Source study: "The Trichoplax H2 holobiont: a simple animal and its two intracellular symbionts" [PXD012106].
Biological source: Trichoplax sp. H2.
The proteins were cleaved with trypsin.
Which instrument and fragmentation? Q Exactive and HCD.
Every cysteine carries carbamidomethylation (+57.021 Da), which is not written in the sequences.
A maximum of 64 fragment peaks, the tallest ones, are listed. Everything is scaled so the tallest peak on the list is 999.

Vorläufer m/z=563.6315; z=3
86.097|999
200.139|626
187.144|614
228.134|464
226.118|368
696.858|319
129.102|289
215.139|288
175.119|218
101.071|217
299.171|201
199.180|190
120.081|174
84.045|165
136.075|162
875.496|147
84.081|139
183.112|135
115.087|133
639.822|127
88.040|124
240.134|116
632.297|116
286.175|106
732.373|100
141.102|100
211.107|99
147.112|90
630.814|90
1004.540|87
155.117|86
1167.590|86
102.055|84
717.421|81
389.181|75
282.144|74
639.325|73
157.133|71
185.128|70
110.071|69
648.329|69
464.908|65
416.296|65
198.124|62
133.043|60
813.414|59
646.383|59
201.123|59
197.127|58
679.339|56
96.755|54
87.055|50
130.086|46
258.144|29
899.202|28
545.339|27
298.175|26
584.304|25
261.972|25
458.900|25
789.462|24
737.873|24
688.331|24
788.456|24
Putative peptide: TLTIAISDGGKPDSTGR
Assignment confidence: 0.90
Lower-ranked matches: n/a
Mods: none
Intensity explained: 32%
From protein: Alanine--tRNA ligase (TRIADDRAFT_23916, B3RVT0)
Location: 305-321
Precursor neutral mass: 1687.873 Da
Interpreted peaks:
84.081 → Imm-K-NH3
86.097 → Imm-L/I
88.040 → Imm-D
175.119 → y1
187.144 → a2
197.127 → b2-H2O
215.139 → b2
286.175 → TIA internal
298.175 → b3-H2O
630.814 → y13++
632.297 → y6
737.873 → y15++
Probable co-eluting peptide: NLAPQYESAATELKR/3 at m/z 564.30, with b2 228.134, b3 299.171, y3 416.296, y4 545.339, y5 646.383, y6 717.421, y7 788.456, y8 875.496, y9 1004.540, y10 1167.590